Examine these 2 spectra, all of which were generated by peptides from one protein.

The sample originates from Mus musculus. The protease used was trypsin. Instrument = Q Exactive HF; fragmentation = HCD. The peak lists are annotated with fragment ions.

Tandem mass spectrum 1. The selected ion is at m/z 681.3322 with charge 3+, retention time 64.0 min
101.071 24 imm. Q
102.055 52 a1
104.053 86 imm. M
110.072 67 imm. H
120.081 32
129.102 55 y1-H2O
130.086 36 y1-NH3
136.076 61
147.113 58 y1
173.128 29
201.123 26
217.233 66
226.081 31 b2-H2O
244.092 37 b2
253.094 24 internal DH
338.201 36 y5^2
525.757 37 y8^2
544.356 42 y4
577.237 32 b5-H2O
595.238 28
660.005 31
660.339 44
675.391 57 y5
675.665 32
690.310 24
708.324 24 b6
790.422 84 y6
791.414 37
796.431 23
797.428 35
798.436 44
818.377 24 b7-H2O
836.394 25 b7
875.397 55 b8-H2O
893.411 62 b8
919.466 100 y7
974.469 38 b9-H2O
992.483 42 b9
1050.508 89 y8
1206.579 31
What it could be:
  ENVDHIQGVMEDMQLRK	0.99

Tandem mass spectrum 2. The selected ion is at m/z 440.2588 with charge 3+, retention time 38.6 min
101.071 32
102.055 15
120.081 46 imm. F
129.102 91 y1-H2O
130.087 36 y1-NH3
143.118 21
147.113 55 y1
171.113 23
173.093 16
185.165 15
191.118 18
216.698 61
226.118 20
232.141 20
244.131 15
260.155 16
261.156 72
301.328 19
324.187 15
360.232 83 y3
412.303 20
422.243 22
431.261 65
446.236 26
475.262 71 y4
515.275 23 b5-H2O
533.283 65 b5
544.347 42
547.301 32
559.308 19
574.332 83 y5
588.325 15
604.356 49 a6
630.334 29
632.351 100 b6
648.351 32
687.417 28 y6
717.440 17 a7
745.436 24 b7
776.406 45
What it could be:
  ARGFTVIVDGRK	0.99

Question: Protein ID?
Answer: SEC14 domain and spectrin repeat-containing protein 1 (Sestd1, Q80UK0).

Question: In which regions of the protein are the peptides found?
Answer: ARGFTVIVDGRK (60-71), ENVDHIQGVMEDMQLRK (463-479).

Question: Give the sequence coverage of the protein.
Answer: The sequence coverage is 29 of 696 residues, equal to 4%.